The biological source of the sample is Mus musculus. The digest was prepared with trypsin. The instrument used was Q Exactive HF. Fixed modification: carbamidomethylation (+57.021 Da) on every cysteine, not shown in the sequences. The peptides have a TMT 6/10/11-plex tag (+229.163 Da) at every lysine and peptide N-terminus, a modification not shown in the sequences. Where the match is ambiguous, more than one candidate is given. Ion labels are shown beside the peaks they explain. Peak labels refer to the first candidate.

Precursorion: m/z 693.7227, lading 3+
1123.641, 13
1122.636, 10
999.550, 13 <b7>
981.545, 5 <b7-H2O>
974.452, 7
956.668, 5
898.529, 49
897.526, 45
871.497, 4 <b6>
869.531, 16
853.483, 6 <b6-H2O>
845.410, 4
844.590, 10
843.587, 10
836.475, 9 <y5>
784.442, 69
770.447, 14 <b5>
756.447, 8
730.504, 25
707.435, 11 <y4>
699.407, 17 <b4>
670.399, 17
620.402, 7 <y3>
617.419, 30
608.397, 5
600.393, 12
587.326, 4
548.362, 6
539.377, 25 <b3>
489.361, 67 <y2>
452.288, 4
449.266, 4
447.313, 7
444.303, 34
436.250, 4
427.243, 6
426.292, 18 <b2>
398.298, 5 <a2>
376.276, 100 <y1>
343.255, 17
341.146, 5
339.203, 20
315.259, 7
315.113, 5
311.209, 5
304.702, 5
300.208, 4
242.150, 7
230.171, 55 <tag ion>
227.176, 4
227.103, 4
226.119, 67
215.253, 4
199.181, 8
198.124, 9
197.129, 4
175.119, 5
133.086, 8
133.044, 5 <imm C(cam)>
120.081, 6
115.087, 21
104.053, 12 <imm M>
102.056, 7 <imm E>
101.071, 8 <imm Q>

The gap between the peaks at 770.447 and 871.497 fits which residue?
With a residue mass of 101.048, threonine (T) matches the gap of 101.050.

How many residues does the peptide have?
Residues: 14.

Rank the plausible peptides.
PVICATQMLESMIK
Estimated confidence: 99%
Also possible: -

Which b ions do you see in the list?
b2, b3, b4, b5, b6 and b7.

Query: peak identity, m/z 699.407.
Ion b4 is the peak at m/z 699.407: the first 4 residues (PVIC), charge 1+.

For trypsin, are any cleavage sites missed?
The peptide contains none.

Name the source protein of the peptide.
Pyruvate kinase PKM (Pkm, P52480), residues 323 to 336.